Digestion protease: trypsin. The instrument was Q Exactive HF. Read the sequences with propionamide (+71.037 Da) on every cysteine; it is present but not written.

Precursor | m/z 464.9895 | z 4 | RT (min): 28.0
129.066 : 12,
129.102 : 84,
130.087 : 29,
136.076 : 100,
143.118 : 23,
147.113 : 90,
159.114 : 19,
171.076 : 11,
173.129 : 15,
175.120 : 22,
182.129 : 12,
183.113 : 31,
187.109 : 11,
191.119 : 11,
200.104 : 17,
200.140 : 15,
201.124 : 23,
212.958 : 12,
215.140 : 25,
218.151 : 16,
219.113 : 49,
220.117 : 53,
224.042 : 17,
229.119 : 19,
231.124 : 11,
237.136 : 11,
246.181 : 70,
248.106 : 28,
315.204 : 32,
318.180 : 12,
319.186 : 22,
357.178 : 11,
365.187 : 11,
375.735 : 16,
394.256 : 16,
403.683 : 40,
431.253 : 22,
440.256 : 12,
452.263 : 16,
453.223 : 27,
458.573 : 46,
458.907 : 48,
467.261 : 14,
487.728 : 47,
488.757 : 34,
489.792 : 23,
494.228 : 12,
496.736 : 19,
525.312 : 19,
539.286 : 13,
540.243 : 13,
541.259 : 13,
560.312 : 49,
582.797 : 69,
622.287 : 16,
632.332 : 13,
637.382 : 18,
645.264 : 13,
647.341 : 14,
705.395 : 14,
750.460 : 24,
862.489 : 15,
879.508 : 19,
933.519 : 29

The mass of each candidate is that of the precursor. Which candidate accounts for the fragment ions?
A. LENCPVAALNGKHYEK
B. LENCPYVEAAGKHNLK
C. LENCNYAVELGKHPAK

C, namely LENCNYAVELGKHPAK. b and y ions that find a matching peak: 3 for A, 2 for B and 13 for C.

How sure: secure
Fragment annotation:
immonium Y: 136.076
y1: 147.113
y1-H2O: 129.102
y3: 315.204
y1-NH3: 130.087
a2: 215.140
y7: 750.460
y2-NH3: 201.124
y9^2: 489.792
y8-H2O^2: 431.253
y10^2: 525.312
y8: 879.508
y6: 637.382
y4: 452.263
y7^2: 375.735
y2: 218.151
y2-H2O: 200.140
y8-NH3: 862.489
b5: 645.264
y8^2: 440.256
b3: 357.178